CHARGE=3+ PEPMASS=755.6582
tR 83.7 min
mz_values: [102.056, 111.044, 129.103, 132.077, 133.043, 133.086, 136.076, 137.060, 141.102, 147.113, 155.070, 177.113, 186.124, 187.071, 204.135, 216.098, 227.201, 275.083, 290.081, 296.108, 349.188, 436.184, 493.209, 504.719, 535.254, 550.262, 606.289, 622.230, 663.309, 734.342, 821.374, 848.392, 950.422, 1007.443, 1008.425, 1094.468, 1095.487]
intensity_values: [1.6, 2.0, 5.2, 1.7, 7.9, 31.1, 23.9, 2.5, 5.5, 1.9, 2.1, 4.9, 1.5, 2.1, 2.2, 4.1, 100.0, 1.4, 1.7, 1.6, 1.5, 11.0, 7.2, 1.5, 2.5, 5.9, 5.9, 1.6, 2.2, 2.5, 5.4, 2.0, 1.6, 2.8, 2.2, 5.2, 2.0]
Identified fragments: 147.113 is y1, 436.184 is y3, 535.254 is y4, 606.289 is y5, 821.374 is y7, 950.422 is y8, 1007.443 is y9, 1094.468 is y10, 186.124 is b1, 349.188 is b2, 550.262 is b4, 734.342 is b6, 848.392 is b7, 1008.425 is b8, 504.719 is b8^2, 129.103 is y1-H2O, 622.230 is int(PSNC(+57.02)Y), 102.056 is E immonium, 133.043 is C(cam) immonium, 136.076 is Y immonium
Rank 1: (+57.02)-KYSNPSNC(+57.02)YSGESQAVC(+57.02)EK
How sure: moderate
Lower-ranked matches: K(+57.02)YSNPSNC(+57.02)YSGESQAVC(+57.02)EK - very weak
Measured neutral mass: 2263.953 Da

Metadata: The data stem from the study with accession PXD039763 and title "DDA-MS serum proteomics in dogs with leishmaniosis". Organism of origin: Canis lupus familiaris. Digestion of the proteins employed trypsin. Instrument = Q Exactive.